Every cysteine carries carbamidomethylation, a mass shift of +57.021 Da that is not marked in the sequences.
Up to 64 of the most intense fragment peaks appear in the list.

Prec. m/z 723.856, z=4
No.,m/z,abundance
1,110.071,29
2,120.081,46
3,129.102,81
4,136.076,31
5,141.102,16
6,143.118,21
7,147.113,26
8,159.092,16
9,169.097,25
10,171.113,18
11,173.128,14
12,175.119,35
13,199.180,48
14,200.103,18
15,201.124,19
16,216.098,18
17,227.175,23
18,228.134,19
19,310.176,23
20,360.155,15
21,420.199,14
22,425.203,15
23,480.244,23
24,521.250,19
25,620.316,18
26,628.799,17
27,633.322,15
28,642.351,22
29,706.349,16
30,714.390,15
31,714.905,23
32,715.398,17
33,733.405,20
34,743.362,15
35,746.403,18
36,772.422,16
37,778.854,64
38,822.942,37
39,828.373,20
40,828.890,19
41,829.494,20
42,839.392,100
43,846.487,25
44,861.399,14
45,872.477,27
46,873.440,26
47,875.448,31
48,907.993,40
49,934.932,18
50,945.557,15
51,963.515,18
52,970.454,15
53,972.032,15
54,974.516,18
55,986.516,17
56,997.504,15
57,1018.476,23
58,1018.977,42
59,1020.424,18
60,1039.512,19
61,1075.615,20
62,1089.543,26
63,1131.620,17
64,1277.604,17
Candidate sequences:
  MKETAHSVLGSDANDVVVTVPFDFGEK (prob. 90%)
Molecular formula: C127H198N32O43S | Monoisotopic mass: 2891.4011 Da | Intensity explained: 29% | Source protein: Heat shock 70 kDa protein 14 (Hspa14, Q99M31) | Residues: 124-150 | Observed mass: 2891.395 Da
Marked peaks: 110.071 (H immonium), 120.081 (F immonium), 129.102 (y1-H2O), 147.113 (y1), 360.155 (int. PFD), 420.199 (y7++), 480.244 (y4), 628.799 (b12++), 778.854 (b15++), 839.392 (y7), 997.504 (b9), 1039.512 (y9)

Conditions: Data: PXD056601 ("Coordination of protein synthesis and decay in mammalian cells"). Taxonomy: Mus musculus. Digestion protease: trypsin. Measured on Orbitrap Exploris 480 (HCD).